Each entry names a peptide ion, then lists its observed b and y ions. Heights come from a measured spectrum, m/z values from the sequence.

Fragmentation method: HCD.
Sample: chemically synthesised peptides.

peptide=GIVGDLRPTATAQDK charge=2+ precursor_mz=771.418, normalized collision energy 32
147.113,999 "y1+"
171.113,314 "b2+"
262.140,599 "y2+"
270.181,111 "b3+"
390.198,132 "y3+"
461.235,174 "y4+"
550.807,631 "y10++"
636.831,240 "y12++"
686.365,381 "y13++"
698.365,78 "b14++"
711.415,303 "b7+"
831.421,256 "y8+"
909.515,83 "b9+"
980.552,120 "b10+"
1081.600,176 "b11+"
1100.606,155 "y10+"
1152.637,364 "b12+"
1280.696,367 "b13+"
1371.723,116 "y13+"
1395.723,312 "b14+"

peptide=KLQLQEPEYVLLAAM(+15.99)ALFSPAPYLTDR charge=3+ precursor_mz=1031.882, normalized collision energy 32
175.119,194 "y1+"
242.186,28 "b2+"
290.146,32 "y2+"
370.245,29 "b3+"
391.194,103 "y3+"
466.745,22 "y8++"
483.329,30 "b4+"
483.766,11 "b8++"
504.278,80 "y4+"
565.298,128 "b9++"
611.388,61 "b5+"
614.832,280 "b10++"
671.374,337 "b11++"
727.916,335 "b12++"
740.430,149 "b6+"
763.435,483 "b13++"
764.394,278 "y6+"
798.953,328 "b14++"
835.431,53 "y7+"
872.471,171 "b15++"
907.990,123 "b16++"
932.484,999 "y8+"
933.495,282 "y17++"
964.532,22 "b17++"
966.525,62 "b8+"
1019.516,758 "y9+"
1064.561,31 "y19++"
1129.589,110 "b9+"
1166.584,726 "y10+"
1228.657,192 "b10+"
1279.668,258 "y11+"
1341.741,177 "b11+"
1350.705,161 "y12+"
1454.825,135 "b12+"
1497.741,53 "y13+"
1525.862,97 "b13+"
1568.778,31 "y14+"
1596.900,48 "b14+"
1639.815,44 "y15+"

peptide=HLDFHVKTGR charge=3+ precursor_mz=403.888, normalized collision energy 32
175.119,692 "y1+"
231.145,30 "y4++"
232.140,76 "y2+"
251.150,254 "b2+"
280.679,39 "y5++"
325.656,293 "b5++"
333.188,450 "y3+"
349.209,258 "y6++"
366.177,293 "b3+"
422.743,241 "y7++"
461.283,999 "y4+"
480.257,192 "y8++"
513.246,399 "b4+"
536.799,175 "y9++"
560.352,689 "y5+"
650.305,144 "b5+"
697.410,107 "y6+"
844.479,48 "y7+"

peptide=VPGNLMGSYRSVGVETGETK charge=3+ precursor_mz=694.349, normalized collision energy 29
147.113,257 "y1+"
197.128,131 "b2+"
248.160,263 "y2+"
368.193,82 "b4+"
481.277,90 "b5+"
535.272,74 "y5+"
581.787,54 "b11++"
659.832,52 "b13++"
663.338,81 "y12++"
664.315,160 "y6+"
669.339,59 "b7+"
706.854,54 "y13++"
735.365,591 "y14++"
763.383,55 "y7+"
800.885,718 "y15++"
820.405,144 "y8+"
857.427,310 "y16++"
914.449,258 "y17++"
917.444,122 "b18++"
919.473,54 "y9+"
942.960,999 "y18++"
991.486,693 "y19++"

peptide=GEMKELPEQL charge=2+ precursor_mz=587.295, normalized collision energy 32
132.102,211 "y1+"
187.071,190 "b2+"
260.160,111 "y2+"
318.112,20 "b3+"
393.197,79 "b7++"
446.207,74 "b4+"
457.718,26 "b8++"
486.256,317 "y4+"
575.249,233 "b5+"
688.333,999 "b6+"
785.386,57 "b7+"
914.429,319 "b8+"
987.518,32 "y8+"
1042.487,88 "b9+"

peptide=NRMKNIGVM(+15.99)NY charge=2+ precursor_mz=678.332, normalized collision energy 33
182.081,186 "y1+"
271.151,252 "b2+"
296.124,383 "y2+"
402.192,184 "b3+"
407.721,39 "b7++"
443.159,583 "y3+"
457.255,232 "b8++"
530.287,495 "b4+"
530.773,286 "b9++"
542.228,47 "y4+"
587.795,365 "b10++"
644.330,572 "b5+"
712.333,61 "y6+"
757.414,674 "b6+"
814.435,578 "b7+"
826.376,42 "y7+"
913.504,999 "b8+"
1060.539,250 "b9+"
1085.512,47 "y9+"